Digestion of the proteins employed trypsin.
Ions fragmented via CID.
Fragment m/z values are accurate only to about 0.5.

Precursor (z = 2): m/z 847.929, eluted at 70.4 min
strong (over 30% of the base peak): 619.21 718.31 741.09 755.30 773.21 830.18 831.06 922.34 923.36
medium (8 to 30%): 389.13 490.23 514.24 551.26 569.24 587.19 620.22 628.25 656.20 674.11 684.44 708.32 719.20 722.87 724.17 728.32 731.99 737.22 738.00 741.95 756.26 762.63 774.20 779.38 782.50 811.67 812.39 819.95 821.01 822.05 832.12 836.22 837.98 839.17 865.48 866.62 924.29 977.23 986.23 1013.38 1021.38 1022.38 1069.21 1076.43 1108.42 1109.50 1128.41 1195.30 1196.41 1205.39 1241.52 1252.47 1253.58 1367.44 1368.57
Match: DVLDGSSVGFVETLEK (0.99)
Backbone bonds with an ion: 11 of 15
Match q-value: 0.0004
Neutral mass: 1693.843 Da
Order not fixed by the main ion series: D1-V2, G5-S6, L14-K16
Explained peaks:
389.13	y3
490.23	y4
619.21	y5
718.31	y6
865.48	y7
922.34	y8
1021.38	y9
1108.42	y10
1252.47	y12
1367.44	y13
684.44	y13(2+)
741.09	y14(2+)
587.19	b6
674.11	b7
773.21	b8
830.18	b9
977.23	b10
1076.43	b11
1205.39	b12
656.20	b7-H2O
755.30	b8-H2O
620.22	y5 iso1
719.20	y6 iso1
756.26	b8-H2O iso1
774.20	b8 iso1
866.62	y7 iso1
923.36	y8 iso1
1022.38	y9 iso1
1109.50	y10 iso1
1368.57	y13 iso1